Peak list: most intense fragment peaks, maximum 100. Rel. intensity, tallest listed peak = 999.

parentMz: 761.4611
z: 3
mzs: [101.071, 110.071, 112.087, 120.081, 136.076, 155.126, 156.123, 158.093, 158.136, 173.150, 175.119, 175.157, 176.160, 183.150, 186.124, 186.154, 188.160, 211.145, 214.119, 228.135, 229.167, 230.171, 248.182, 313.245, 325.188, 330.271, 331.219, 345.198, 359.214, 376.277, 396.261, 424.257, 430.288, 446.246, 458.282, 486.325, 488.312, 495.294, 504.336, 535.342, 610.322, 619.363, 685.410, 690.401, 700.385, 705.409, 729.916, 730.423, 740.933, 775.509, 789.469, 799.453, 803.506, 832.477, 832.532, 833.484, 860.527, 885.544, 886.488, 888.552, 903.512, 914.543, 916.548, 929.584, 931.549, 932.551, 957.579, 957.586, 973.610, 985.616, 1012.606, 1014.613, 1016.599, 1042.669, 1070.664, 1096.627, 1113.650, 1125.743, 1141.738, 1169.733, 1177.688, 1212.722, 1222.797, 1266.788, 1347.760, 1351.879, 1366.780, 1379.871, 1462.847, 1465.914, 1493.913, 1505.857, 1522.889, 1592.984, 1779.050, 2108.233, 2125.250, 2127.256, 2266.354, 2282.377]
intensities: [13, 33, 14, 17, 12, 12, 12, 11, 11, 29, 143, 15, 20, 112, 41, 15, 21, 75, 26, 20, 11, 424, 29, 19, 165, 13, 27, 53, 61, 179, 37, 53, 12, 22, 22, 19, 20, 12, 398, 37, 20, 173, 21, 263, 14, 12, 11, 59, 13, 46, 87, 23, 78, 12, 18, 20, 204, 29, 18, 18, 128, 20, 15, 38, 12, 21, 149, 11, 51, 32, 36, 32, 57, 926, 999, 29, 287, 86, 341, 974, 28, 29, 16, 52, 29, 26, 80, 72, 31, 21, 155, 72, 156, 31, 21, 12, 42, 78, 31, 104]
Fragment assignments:
| m/z | ion |
|---|---|
| 1070.664 | b6 |
| 1169.733 | b7 |
| 1042.669 | a6 |
| 230.171 | whole tag |
| 504.336 | y2 |
| 1141.738 | a7 |
| 1113.650 | y8 |
| 690.401 | y4 |
| 860.527 | b4 |
| 376.277 | y1 |
| 619.363 | y3 |
| 325.188 | internal PLN |
| 1493.913 | b10 |
| 957.579 | b5 |
| 903.512 | y6 |
| 183.150 | internal PI-CO |
| 2282.377 | precursor |
| 789.469 | y5 |
| 803.506 | b3 |
| 211.145 | internal PI |
| 1379.871 | b9 |
| 359.214 | b1 |
| 1016.599 | y7 |
| 424.257 | internal VPLN |
| 1266.788 | b8 |
| 775.509 | a3 |
| 186.124 | internal NV-CO |
| 929.584 | a5 |
| 1592.984 | b11 |
| 1462.847 | y12-NH3 |
| 1096.627 | y8-NH3 |
| 1212.722 | y9 |
| 331.219 | a1 |
| 214.119 | internal NV |
| 1351.879 | a9 |
| 446.246 | b2 |
| 1779.050 | b13 |
| 1465.914 | a10 |
| 228.135 | internal LN |
| 610.322 | internal PLNVAD |
| 486.325 | y2-H2O |
| 832.532 | a4 |
| 886.488 | y6-NH3 |
| 101.071 | immonium Q |
| 495.294 | internal PLNVA |
Possible sequences:
1) [TMT6plex]-ESK[TMT6plex]GPIVPLNVADQK[TMT6plex], probability 99%
Modified residues: a TMT 6/10/11-plex tag on the N-terminus, a TMT 6/10/11-plex tag on K3 and a TMT 6/10/11-plex tag on K15; Elemental formula: C94[13C]12H179N22[15N]3O29; Precursor error: +0.0 ppm; Explained intensity: 80%; Cleavages seen: 14 of 14; Precursor neutral mass: 2281.361 Da

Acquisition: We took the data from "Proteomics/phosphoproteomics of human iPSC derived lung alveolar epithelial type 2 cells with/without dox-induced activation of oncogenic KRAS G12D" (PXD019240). The biological source of the sample is Homo sapiens. Recorded for this sample: strain: iPSC line with NKX2-1 GFP and SFTPC tdTomato reporters; material: iPSC-derived alveolar epithelial type 2 cells; genotype: doxycycline-inducible KRAS G12D in AAVS1; extract: whole proteome; tmt mix: doxycycline vs vehicle. Digested with trypsin. Analysis was carried out on Q Exactive HF-X. Fragments with a clear isotope pattern were recalculated as singly charged ions.